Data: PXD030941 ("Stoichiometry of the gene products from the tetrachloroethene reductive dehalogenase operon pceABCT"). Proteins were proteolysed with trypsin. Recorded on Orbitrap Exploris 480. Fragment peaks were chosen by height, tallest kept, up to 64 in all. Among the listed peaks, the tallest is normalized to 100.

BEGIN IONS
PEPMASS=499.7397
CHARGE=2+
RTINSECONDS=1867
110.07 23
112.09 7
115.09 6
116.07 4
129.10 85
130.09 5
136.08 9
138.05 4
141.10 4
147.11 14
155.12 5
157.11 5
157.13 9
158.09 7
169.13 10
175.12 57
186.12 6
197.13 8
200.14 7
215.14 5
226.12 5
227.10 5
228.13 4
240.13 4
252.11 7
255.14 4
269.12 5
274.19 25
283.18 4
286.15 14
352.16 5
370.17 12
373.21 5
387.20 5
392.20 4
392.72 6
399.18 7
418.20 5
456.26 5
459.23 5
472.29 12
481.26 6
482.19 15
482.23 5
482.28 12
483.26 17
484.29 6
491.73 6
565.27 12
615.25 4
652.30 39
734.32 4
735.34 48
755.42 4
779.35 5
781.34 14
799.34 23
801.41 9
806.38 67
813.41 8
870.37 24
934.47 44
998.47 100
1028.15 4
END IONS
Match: KAM[+15.9949]SFGADR [99%]
Formula: C41H67N13O14S; Precursor error: -0.3 ppm; Matched intensity: 45%; Backbone bonds with an ion: 6 of 8; Stretches of unproven order: G6-D8
Assigned peaks: [(998.47, "parent"), (806.38, "y8-64"), (175.12, "y1"), (735.34, "y7-64"), (652.30, "y6"), (870.37, "y8"), (799.34, "y7"), (565.27, "y5"), (200.14, "b2"), (112.09, "immonium R-17"), (158.09, "y1-17"), (157.11, "y1-18"), (418.20, "y4"), (283.18, "b3-64")]